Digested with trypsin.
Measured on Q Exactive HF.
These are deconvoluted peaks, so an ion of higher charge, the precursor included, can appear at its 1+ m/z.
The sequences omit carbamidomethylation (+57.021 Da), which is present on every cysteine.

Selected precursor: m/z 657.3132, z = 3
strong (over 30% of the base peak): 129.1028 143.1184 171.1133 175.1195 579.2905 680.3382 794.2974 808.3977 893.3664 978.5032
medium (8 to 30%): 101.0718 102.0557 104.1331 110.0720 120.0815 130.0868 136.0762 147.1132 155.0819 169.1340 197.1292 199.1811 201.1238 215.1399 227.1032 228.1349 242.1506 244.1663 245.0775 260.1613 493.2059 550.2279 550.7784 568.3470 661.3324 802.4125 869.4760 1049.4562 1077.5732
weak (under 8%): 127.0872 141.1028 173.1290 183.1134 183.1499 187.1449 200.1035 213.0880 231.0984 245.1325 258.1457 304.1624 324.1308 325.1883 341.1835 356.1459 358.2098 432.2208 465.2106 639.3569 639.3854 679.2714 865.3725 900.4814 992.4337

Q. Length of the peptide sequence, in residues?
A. A total of 17 residues.

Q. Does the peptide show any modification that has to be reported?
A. No, there is none to report.

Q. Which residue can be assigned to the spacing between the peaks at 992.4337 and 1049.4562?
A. Taking the difference yields 57.0225, in agreement with glycine (G), residue mass 57.0215.

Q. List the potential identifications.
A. HGEPEEDVVGLQTFQER
Conf.: 0.99
Other possibilities: none

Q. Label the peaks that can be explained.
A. 175.12 y1+ | 304.16 y2+ | 432.22 y3+ | 579.29 y4+ | 680.34 y5+ | 808.40 y6+ | 978.50 y8+ | 1077.57 y9+ | 324.13 b3+ | 550.23 b5+ | 679.27 b6+ | 794.30 b7+ | 893.37 b8+ | 992.43 b9+ | 1049.46 b10+ | 865.37 a8+ | 143.12 int GL-CO | 171.11 int GL | 227.10 int EP | 242.15 int LQ | 245.08 int ED | 356.15 int EPE | 101.07 Imm-Q | 102.06 Imm-E | 110.07 Imm-H | 120.08 Imm-F

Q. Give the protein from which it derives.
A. Nuclear pore complex protein Nup155 (Nup155, Q99P88), residues 952 to 968.